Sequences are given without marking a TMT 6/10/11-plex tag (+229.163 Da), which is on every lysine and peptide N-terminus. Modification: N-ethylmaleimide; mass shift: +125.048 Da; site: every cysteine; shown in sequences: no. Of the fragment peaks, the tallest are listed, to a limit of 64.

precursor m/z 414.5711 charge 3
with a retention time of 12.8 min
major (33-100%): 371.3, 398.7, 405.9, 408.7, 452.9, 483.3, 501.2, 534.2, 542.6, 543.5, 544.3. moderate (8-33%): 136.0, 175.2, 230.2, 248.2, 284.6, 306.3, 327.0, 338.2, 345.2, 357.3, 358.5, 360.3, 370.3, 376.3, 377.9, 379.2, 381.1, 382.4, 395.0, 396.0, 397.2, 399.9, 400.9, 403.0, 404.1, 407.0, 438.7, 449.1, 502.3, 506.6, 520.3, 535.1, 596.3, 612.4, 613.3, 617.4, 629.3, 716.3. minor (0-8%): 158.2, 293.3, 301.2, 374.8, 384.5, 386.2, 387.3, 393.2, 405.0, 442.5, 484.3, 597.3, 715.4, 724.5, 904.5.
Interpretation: RGGLQYYR, 0.98
Elemental formula: C53[13C]4H89N16[15N]O14
Monoisotopic mass: 1240.6879 Da
Mass error: +2.8 ppm
Backbone bonds with an ion: 5 of 7
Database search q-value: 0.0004
Protein: Prostaglandin E synthase (Ptges, Q9JM51)
Precursor neutral mass: 1240.691 Da
Fragment assignments: immonium Y (136.0), y_1-17 (158.2), y_1 (175.2), y_2 (338.2), b_5^2+ (371.3), b_1 (386.2), p-18^3+ (408.7), b_6^2+ (452.9), y_3-18 or b_3-17 (483.3), y_3 (501.2), y_3 isotope (502.3), b_7^2+ (534.2), y_4 (629.3), b_6 (904.5)

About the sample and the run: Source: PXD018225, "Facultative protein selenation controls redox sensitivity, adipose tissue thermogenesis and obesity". The sample under study is from Mus musculus. The digestion used trypsin. The fragmentation method was CID, and the measurements were made on LTQ Orbitrap Velos. Fragment m/z values are accurate only to about 0.5.